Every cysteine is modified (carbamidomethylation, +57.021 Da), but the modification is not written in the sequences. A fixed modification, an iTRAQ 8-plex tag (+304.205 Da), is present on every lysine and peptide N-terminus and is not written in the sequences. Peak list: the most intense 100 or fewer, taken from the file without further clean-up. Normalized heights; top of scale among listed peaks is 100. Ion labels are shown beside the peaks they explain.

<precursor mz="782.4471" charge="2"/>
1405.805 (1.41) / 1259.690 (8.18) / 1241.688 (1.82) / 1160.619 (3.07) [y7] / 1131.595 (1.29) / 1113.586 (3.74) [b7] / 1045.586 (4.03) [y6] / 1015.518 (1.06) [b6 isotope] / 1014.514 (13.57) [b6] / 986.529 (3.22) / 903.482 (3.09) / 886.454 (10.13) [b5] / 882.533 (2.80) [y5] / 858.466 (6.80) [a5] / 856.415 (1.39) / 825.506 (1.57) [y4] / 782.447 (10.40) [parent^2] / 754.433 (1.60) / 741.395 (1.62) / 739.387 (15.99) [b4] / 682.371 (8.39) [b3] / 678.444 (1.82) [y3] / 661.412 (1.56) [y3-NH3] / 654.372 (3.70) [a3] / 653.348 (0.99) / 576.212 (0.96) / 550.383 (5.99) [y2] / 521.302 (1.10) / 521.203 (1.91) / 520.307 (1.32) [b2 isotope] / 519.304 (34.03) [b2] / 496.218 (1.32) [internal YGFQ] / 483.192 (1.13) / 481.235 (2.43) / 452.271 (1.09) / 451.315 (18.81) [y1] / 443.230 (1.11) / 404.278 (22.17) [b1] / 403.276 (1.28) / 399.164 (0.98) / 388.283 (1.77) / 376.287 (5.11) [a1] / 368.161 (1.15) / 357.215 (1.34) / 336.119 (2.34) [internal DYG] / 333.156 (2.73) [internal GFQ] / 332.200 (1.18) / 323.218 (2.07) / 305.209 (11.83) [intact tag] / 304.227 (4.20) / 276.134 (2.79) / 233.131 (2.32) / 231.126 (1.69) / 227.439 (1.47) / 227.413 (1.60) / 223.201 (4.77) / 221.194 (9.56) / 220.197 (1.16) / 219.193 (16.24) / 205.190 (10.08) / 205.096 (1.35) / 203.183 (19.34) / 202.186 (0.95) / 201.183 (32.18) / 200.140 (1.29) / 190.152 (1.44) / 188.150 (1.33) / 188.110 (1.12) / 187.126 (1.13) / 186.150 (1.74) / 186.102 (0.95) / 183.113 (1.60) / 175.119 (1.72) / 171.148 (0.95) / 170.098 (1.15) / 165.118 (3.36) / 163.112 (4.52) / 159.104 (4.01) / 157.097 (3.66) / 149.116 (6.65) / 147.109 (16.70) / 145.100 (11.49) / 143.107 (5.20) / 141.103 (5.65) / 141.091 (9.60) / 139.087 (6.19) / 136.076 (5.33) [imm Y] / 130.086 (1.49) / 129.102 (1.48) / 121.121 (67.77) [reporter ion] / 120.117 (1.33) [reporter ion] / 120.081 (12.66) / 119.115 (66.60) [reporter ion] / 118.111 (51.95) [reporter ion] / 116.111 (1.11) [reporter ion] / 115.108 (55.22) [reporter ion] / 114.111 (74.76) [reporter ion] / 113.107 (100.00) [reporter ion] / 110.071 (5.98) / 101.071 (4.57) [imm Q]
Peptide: VDYGFQVK (high, 99%)
Modifications: only the fixed ones
Calculated mass: 1562.8918 Da
Explained intensity: 70%
From protein: Uncharacterized protein (LOC102189753, A0A452FKE5)
Position in protein: 1603-1610
Organism: Capra hircus
Measured neutral mass: 1562.880 Da

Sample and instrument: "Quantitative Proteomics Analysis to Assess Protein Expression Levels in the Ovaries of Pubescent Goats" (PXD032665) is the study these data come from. Source species: Capra hircus. Recorded for this sample: strain: Anhui white goat; material: ovary; itraq mix: prepubertal and pubertal ovaries. Digestion of the proteins employed trypsin. The instrument used was Q Exactive HF.